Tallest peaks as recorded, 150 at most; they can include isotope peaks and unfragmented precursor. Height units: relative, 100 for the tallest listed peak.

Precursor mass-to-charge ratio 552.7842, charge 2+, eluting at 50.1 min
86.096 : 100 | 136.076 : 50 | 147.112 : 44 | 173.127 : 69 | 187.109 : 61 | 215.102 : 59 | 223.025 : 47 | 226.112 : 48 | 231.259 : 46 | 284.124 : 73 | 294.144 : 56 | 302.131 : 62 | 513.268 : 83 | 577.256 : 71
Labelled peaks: 86.096: immonium L/I, 147.112: y1, 187.109: a2, 215.102: b2, 284.124: b3-H2O, 294.144: y2, 302.131: b3, 577.256: y5
Top candidate: VDSLLGPEM(ox)K - 0.99
PTMs: oxidation on M9
Chemical formula: C47H81N11O17S
Calculated monoisotopic mass: 1103.5533 Da
Explained intensity: 61%
Bond coverage: 5 of 9
Source protein: Carbamoyl phosphate synthase large chain (carB, Q04K48)
Organism: Streptococcus pneumoniae
Neutral mass: 1103.554 Da

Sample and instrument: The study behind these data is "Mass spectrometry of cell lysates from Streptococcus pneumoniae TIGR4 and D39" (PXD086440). Organisms in this study: Streptococcus pneumoniae TIGR4 and Streptococcus pneumoniae D39. The digesting enzyme was trypsin. Instrument: Q Exactive HF.